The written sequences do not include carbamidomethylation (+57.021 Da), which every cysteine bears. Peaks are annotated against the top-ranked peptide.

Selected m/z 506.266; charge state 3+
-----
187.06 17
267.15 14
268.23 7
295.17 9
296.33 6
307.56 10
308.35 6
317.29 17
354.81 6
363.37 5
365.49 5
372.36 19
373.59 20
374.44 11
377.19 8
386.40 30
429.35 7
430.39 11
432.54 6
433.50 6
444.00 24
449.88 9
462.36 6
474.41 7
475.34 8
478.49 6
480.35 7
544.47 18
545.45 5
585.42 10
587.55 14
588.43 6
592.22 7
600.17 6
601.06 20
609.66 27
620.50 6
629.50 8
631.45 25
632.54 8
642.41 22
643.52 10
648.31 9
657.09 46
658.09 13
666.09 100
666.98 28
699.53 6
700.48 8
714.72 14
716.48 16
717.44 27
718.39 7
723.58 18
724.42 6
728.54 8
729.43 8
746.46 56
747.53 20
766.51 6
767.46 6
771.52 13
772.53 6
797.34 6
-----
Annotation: y3 (317.29), y4 (430.39), y6 (631.45), y7 (746.46), y11++ (609.66), y12++ (666.09), y13++ (723.58), b2 (187.06), b6 (642.41), b7 (771.52), b7++ (386.40), b8++ (444.00), b12++ (629.50), y12-H2O++ (657.09), y5 or b10++ (544.47), y6 isotope (632.54), b6 isotope (643.52), y7 isotope (747.53), b7 isotope (772.53)
Rank 1: ADLKDVEDSNLGLK
Conf.: confident, 99%
PTMs: none
Calculated monoisotopic mass: 1515.7781 Da
Observed mass: 1515.776 Da
Stretches of unproven order: K4-V6, S9-N10, L13-K14

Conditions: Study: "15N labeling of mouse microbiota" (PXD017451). Recorded for this sample: organism: Mus musculus gut microbiota; material: stool; treatment: 15N-labelled diet; mixture: labelled sample plus unlabelled day 0 reference. Digestion: trypsin. Data were collected with CID fragmentation on LTQ Orbitrap Elite. Expect fragment mass errors of up to 0.5 m/z.